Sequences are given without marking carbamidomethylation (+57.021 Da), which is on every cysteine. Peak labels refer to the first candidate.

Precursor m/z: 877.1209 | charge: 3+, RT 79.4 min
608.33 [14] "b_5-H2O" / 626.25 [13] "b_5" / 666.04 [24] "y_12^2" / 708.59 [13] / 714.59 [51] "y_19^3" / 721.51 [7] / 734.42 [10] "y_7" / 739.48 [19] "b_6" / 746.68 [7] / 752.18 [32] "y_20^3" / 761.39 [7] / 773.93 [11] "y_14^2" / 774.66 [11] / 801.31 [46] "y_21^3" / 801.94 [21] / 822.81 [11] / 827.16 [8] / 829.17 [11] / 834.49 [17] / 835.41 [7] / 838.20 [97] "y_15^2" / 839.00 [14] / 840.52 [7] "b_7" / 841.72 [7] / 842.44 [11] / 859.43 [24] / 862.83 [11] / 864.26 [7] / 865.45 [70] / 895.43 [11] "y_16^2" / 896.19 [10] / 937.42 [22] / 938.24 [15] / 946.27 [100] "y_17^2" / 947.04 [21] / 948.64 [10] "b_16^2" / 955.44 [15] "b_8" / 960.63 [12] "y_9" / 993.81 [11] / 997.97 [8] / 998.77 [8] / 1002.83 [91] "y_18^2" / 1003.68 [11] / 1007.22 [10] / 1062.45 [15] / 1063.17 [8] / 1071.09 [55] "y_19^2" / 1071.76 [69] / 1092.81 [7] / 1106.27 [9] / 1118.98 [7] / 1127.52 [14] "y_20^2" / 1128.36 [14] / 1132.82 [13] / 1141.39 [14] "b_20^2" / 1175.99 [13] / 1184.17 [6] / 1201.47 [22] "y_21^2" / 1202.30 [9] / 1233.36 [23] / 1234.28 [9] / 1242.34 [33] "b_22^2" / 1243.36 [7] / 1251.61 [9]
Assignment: EVFIHLTDKSETIRPELSNASDK
P(correct): 99%
Modifications: none
Organism: Staphylococcus aureus
Measured neutral mass: 2628.341 Da

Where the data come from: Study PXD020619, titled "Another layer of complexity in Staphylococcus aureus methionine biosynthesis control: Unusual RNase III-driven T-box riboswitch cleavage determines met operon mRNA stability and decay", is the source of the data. The material is from Staphylococcus aureus subsp. aureus str. Newman. Digestion enzyme: trypsin. The method of fragmentation was CID. Fragments were measured at unit resolution, so match them within 0.5 m/z.